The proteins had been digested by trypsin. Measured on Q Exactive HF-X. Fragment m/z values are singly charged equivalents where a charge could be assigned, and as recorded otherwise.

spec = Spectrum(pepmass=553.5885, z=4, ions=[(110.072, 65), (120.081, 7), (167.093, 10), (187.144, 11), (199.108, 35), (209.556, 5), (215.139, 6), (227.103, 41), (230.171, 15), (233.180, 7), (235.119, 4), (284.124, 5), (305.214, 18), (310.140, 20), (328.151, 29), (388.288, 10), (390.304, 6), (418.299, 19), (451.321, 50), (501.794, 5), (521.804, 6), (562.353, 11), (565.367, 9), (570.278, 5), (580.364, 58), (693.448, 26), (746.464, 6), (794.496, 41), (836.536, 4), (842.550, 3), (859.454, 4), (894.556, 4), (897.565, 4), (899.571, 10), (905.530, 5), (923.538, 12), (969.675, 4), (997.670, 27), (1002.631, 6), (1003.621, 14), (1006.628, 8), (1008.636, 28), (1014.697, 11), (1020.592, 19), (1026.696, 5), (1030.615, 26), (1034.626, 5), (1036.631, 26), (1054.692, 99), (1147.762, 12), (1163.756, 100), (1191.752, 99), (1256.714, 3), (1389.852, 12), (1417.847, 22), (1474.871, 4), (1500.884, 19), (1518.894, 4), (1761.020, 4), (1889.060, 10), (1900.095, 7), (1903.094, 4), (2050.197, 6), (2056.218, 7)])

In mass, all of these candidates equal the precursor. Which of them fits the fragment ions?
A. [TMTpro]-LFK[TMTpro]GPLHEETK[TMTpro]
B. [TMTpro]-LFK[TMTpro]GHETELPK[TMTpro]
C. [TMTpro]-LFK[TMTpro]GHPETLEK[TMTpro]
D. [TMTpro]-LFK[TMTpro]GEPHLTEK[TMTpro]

Candidate C: [TMTpro]-LFK[TMTpro]GHPETLEK[TMTpro].

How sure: confident, 99%
Matched peaks: 110.072 H immonium; 120.081 F immonium; 187.144 int(TL-CO); 199.108 int(PE-CO); 215.139 int(TL); 227.103 int(PE); 235.119 int(HP); 305.214 tag ion; 310.140 int(PET-H2O); 328.151 int(PET); 390.304 a1; 418.299 b1; 451.321 y1; 501.794 y6-H2O²⁺; 562.353 y2-H2O; 565.367 b2; 570.278 int(PETLE); 580.364 y2; 693.448 y3; 794.496 y4; 905.530 y5-H2O; 923.538 y5; 969.675 a3; 997.670 b3; 1020.592 y6; 1026.696 a4; 1054.692 b4; 1163.756 a5; 1191.752 b5; 1389.852 a7; 1417.847 b7; 1500.884 b8-H2O; 1518.894 b8; 1761.020 b10